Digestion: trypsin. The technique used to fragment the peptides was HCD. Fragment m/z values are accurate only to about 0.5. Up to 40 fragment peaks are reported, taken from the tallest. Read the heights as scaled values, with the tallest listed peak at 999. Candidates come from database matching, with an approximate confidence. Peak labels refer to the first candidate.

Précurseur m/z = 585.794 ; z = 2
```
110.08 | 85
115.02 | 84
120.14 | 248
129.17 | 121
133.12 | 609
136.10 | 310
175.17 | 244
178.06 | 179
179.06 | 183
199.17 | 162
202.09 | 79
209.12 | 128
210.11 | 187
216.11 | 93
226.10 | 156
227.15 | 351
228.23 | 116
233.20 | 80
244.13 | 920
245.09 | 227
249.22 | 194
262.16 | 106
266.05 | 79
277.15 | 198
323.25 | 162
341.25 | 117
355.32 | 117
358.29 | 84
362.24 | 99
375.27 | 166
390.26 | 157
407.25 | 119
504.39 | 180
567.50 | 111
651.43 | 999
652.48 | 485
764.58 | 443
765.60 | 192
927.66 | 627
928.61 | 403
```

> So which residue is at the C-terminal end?
Arginine, R.

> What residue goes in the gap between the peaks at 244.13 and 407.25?
Measured gap 163.12 versus residue mass 163.06: a match to tyrosine (Y).

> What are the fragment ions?
* 120.14 = imm F
* 136.10 = imm Y
* 175.17 = y1
* 216.11 = a2
* 226.10 = b2-H2O
* 227.15 = b2-NH3
* 244.13 = b2
* 262.16 = y2
* 390.26 = b3-NH3
* 407.25 = b3
* 651.43 = y5
* 652.48 = y5 isotope
* 764.58 = y6
* 765.60 = y6 isotope
* 927.66 = y7
* 928.61 = y7 isotope

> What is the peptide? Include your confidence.
NEYLLEFSR
Estimated probability: 0.99